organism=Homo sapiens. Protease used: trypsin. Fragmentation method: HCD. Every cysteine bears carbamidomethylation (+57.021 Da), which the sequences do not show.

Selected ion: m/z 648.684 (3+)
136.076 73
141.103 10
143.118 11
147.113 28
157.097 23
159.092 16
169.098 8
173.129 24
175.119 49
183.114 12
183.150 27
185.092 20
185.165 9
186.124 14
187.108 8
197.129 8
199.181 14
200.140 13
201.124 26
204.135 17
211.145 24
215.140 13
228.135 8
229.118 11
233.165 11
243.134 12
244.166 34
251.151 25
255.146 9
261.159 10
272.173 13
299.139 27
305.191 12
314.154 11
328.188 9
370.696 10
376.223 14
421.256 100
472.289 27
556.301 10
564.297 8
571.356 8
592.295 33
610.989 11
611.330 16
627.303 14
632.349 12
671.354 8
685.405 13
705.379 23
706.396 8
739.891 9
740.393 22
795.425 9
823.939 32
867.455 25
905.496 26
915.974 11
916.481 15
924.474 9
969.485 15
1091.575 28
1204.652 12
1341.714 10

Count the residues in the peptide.
A total of 18 residues.

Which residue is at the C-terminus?
Lysine, written K.

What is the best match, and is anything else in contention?
LPSPAHHLWSLLSEATGK [high, 99%]

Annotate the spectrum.
147.113 is y1, 204.135 is y2, 376.223 is y4, 592.295 is y6, 705.379 is y7, 905.496 is y9, 1091.575 is y10, 1204.652 is y11, 1341.714 is y12, 739.891 is y13^2+, 823.939 is y15^2+, 867.455 is y16^2+, 915.974 is y17^2+, 610.989 is y17^3+, 211.145 is b2, 740.393 is b7, 370.696 is b7^2+, 186.124 is y2-18, 187.108 is y2-17, 611.330 is b11-18^2+, 183.150 is a2, 556.301 is int(PAHHL), 627.303 is int(PSPAHH), 159.092 is immonium W, 916.481 is y17^2+ 13C